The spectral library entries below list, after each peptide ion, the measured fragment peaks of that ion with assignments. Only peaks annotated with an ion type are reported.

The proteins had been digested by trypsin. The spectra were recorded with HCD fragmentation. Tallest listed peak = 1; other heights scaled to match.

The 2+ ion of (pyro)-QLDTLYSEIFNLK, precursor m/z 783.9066
120.080; 0.051 (immonium F)
129.101; 0.030 (y1-H2O)
130.086; 0.040 (y1-NH3)
136.075; 0.047 (immonium Y)
147.112; 0.081 (y1)
187.143; 0.049 (int TL-CO)
189.086; 0.098 (int DT-CO)
197.127; 0.095 (a2)
199.070; 0.083 (int DT-H2O)
215.136; 0.046 (int TL)
217.080; 0.093 (int DT)
225.122; 0.170 (b2)
228.134; 0.033 (int NL)
260.195; 0.074 (y2)
262.117; 0.056 (int FN)
312.153; 0.055 (a3)
330.162; 0.044 (int LDT)
340.149; 0.145 (b3)
357.210; 0.068 (y3-NH3)
374.238; 0.208 (y3)
375.198; 0.057 (int IFN)
380.142; 0.058 (int YSE)
413.201; 0.088 (a4)
423.186; 0.885 (b4-H2O)
441.197; 0.906 (b4)
493.224; 0.042 (int DTLY)
504.278; 0.043 (y4-NH3)
521.307; 0.304 (y4)
526.288; 0.034 (a5)
536.269; 0.315 (b5-H2O)
554.281; 0.228 (b5)
634.391; 0.185 (y5)
717.343; 0.085 (b6)
763.427; 0.141 (y6)
850.463; 0.663 (y7)
995.519; 0.059 (y8-H2O)
1013.526; 1.000 (y8)
1126.609; 0.176 (y9)
Reliability: 0.99

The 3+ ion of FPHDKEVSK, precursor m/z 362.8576
84.044; 0.126 (immonium E-H2O)
84.080; 0.460 (immonium K-NH3)
110.071; 0.168 (immonium H)
120.080; 1.000 (immonium F)
129.102; 0.836 (y1-H2O)
130.086; 0.473 (y1-NH3)
147.112; 0.721 (y1)
216.132; 0.097 (y2-H2O)
234.145; 0.191 (y2)
245.126; 0.168 (b2)
333.215; 0.094 (y3)
421.720; 0.285 (y7++)
470.251; 0.125 (y8++)
705.371; 0.177 (y6)
842.434; 0.102 (y7)
Reliability: 0.99

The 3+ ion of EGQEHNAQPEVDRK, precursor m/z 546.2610
101.070; 0.050 (immonium Q)
129.101; 0.233 (y1-H2O)
129.110; 0.052 (immonium R)
147.111; 0.143 (y1)
226.118; 0.089 (int QP)
258.106; 0.176 (int QE)
297.121; 0.081 (b3-H2O)
303.211; 0.087 (y2)
372.201; 0.378 (y6++)
374.649; 0.274 (b7-H2O++)
418.239; 0.089 (y3)
517.304; 0.157 (y4)
563.213; 0.107 (b5-H2O)
597.293; 0.090 (y10++)
646.342; 0.180 (y5)
677.258; 0.201 (b6-H2O)
743.394; 1.000 (y6)
748.292; 0.265 (b7-H2O)
766.298; 0.105 (b7)
876.345; 0.187 (b8-H2O)
894.350; 0.103 (b8)
Reliability: 0.99

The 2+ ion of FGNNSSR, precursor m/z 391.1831
120.080; 1.000 (immonium F)
175.119; 0.234 (y1)
177.101; 0.113 (a2)
205.098; 0.065 (b2)
244.137; 0.072 (y2-H2O)
262.152; 0.081 (y2)
349.182; 0.116 (y3)
463.228; 0.164 (y4)
577.266; 0.285 (y5)
617.263; 0.181 (y6-NH3)
634.288; 0.575 (y6)
Reliability: 0.99